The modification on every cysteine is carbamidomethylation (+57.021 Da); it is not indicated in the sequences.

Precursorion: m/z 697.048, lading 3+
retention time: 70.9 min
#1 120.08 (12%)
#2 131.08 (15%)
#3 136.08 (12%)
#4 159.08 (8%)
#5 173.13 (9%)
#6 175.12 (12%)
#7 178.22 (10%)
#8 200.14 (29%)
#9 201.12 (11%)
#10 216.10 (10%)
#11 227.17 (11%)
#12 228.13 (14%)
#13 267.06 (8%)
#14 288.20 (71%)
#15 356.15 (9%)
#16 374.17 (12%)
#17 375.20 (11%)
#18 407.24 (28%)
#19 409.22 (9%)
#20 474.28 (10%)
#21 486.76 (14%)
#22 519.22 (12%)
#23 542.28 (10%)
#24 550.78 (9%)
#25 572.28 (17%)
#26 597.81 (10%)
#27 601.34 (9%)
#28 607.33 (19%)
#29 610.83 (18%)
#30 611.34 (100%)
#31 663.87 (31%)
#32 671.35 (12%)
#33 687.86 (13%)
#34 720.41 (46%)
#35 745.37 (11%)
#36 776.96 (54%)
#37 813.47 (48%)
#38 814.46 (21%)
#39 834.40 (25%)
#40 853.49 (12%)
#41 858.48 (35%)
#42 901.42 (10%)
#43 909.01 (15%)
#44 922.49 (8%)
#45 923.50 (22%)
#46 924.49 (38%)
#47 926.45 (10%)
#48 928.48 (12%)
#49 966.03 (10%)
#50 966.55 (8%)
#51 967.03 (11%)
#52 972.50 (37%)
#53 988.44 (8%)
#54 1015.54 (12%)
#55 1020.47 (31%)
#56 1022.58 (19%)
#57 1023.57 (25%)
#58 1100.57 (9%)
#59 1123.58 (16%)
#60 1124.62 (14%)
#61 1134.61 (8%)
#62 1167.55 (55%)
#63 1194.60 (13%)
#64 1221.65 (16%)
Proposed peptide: SANTYLLLIQPHHTPDLR
Assignment confidence: 0.99
Modifications: none
Monoisotopic mass: 2088.1116 Da
Bonds covered: 12 of 17
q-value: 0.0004
Measured neutral mass: 2088.122 Da
Cleavage: one end was not made by the enzyme
Order taken from the database: S1-A2, P11-H13, T14-D16
Labelled peaks:
- a(2)+, 131.08
- immonium Y, 136.08
- b(2)+, 159.08
- y(1)+, 175.12
- y(2)+, 288.20
- b(4)-H2O+, 356.15
- b(4)+, 374.17
- y(8)++, 486.76
- b(5)-H2O+, 519.22
- y(9)-NH3++, 542.28
- y(9)++, 550.78
- y(5)+, 601.34
- y(10)++, 607.33
- y(11)++, 663.87
- y(12)++, 720.41
- y(13)++, 776.96
- y(14)++, 858.48
- y(15)++, 909.01
- y(16)++, 966.03
- y(8)+, 972.50
- y(9)+, 1100.57

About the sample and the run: Proteolysis: trypsin. Acquired on Orbitrap Fusion Lumos with HCD.